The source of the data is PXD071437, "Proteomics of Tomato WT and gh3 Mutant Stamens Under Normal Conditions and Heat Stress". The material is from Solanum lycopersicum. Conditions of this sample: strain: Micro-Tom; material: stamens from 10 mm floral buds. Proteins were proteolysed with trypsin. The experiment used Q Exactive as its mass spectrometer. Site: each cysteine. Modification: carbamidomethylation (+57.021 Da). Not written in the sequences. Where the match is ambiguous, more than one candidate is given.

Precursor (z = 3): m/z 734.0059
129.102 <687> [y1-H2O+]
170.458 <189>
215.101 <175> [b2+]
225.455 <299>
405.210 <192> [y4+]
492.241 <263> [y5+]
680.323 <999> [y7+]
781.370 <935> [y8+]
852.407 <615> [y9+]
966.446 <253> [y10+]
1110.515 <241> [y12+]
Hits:
1. VDLKQETEM[Oxidation]SGNATSTSGNSK (prob. 0.90)
Modifications: oxidation on M9
Elemental formula: C86H146N26O39S
Mass error: -0.1 ppm
Intensity explained: 90%
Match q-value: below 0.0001
Protein: Uncharacterized protein (LOC101245737, A0A3Q7J9P2)
Protein positions: 274-294
Protein's organism: Solanum lycopersicum
Measured neutral mass: 2198.996 Da